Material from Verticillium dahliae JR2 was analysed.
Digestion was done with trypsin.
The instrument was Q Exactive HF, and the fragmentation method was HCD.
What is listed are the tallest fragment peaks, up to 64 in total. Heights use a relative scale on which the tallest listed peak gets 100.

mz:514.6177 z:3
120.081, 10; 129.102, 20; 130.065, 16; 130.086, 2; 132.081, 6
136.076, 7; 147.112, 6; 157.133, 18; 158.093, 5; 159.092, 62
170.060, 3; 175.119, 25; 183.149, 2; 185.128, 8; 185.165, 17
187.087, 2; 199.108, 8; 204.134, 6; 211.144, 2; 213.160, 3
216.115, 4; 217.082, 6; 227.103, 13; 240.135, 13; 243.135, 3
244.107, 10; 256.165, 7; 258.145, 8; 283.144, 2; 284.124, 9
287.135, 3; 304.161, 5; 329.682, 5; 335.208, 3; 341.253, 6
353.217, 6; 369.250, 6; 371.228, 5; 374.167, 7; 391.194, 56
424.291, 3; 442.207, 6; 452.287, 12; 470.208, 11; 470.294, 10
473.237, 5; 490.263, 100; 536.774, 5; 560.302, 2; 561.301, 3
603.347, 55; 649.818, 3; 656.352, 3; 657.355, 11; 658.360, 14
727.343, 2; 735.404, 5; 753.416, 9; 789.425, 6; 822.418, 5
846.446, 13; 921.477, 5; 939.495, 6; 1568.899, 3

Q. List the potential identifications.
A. EKLVPEGWLVSER (confidence 0.99)

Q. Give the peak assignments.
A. 158.093 [y1-NH3]; 159.092 [imm. W]; 175.119 [y1]; 185.165 [internal LV-CO]; 199.108 [internal PE-CO]; 213.160 [internal LV]; 216.115 [internal GW-CO]; 217.082 [internal SE]; 227.103 [internal PE]; 240.135 [b2-H2O]; 244.107 [internal GW]; 258.145 [b2]; 284.124 [internal PEG]; 287.135 [y2-NH3]; 304.161 [y2]; 341.253 [internal KLV]; 353.217 [b3-H2O]; 371.228 [b3]; 374.167 [y3-NH3]; 391.194 [y3]; 452.287 [b4-H2O]; 470.294 [b4]; 473.237 [y4-NH3]; 490.263 [y4]; 536.774 [y9(2+)]; 603.347 [y5]; 735.404 [b7-H2O]; 753.416 [b7]; 789.425 [y6]; 846.446 [y7]; 921.477 [b8-H2O]; 939.495 [b8]

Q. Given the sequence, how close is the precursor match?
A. That is an error of +4.1 ppm, since the calculated m/z is 514.6156.

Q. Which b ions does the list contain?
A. b2, b3, b4, b7 and b8.